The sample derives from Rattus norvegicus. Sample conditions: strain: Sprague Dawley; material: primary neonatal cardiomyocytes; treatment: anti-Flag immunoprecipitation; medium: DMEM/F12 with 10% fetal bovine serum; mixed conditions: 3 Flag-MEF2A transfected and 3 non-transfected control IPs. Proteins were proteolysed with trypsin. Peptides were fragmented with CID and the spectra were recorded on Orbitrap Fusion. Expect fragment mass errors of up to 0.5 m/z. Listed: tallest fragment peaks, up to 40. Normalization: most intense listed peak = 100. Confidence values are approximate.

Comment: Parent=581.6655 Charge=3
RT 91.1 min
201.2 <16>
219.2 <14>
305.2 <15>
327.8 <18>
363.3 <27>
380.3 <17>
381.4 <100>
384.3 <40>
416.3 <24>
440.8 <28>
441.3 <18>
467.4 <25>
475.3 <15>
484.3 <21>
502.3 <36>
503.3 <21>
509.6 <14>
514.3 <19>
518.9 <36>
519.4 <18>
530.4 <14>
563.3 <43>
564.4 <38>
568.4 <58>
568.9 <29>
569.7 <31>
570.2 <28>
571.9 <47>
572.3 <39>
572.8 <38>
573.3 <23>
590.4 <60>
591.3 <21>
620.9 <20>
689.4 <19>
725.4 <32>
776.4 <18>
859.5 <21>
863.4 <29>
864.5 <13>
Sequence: [+304.2054]-HLVILSSVSDAAAR [0.99]
Monoisotopic mass: 1741.9993 Da; Share of listed intensity explained: 33%; Cleavages seen: 7 of 13; Neutral mass: 1741.975 Da
Identified fragments:
201.2 <16> = ?
219.2 <14> = ?
305.2 <15> = ?
327.8 <18> = b3²⁺
363.3 <27> = ?
380.3 <17> = ?
381.4 <100> = ?
384.3 <40> = b4²⁺
416.3 <24> = ?
440.8 <28> = b5²⁺
441.3 <18> = ?
467.4 <25> = ?
475.3 <15> = ?
484.3 <21> = b6²⁺
502.3 <36> = ?
503.3 <21> = ?
509.6 <14> = ?
514.3 <19> = ?
518.9 <36> = b7-H2O²⁺
519.4 <18> = ?
530.4 <14> = ?
563.3 <43> = ?
564.4 <38> = ?
568.4 <58> = b8-H2O²⁺
568.9 <29> = ?
569.7 <31> = ?
570.2 <28> = ?
571.9 <47> = ?
572.3 <39> = ?
572.8 <38> = ?
573.3 <23> = ?
590.4 <60> = y6
591.3 <21> = y6+i
620.9 <20> = b9²⁺
689.4 <19> = y7
725.4 <32> = ?
776.4 <18> = y8
859.5 <21> = ?
863.4 <29> = y9
864.5 <13> = y9+i